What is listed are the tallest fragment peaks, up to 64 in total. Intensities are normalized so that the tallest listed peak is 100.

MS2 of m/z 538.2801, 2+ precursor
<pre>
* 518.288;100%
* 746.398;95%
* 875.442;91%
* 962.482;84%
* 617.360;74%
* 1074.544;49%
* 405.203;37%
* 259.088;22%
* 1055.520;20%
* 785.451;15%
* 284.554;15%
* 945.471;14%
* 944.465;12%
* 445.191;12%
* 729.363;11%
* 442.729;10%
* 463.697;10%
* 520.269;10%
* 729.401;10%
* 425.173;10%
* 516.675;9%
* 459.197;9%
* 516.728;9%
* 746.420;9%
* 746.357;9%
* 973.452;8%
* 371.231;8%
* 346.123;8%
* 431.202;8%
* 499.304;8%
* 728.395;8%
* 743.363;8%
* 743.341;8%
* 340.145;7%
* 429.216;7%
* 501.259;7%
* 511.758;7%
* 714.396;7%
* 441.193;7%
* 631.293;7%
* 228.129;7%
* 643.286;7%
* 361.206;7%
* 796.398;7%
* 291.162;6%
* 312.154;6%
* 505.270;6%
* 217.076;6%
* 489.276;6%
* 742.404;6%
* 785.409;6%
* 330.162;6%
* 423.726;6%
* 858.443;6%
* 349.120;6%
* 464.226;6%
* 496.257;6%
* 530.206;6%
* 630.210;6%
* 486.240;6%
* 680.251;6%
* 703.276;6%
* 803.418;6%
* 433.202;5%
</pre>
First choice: LSEEVINGSK - very high, 99%
Monoisotopic mass: 1074.5557 Da
Share of listed intensity explained: 62%
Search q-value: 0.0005
Peaks accounted for: internal EE at 259.088, y3 at 291.162, b3-H2O at 312.154, b3 at 330.162, internal SEE at 346.123, y4 at 405.203, y8-H2O²⁺ at 429.216, b4-H2O at 441.193, internal SEEV at 445.191, b4 at 459.197, y5-NH3 at 501.259, y5 at 518.288, y6 at 617.360, y7-H2O at 728.395, y7-NH3 at 729.363, y7 at 746.398, b7 at 785.409, y8 at 875.442, y9-H2O at 944.465, y9-H2O M+1 at 945.471, y9 at 962.482

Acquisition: Enzymatic digestion was performed using trypsin.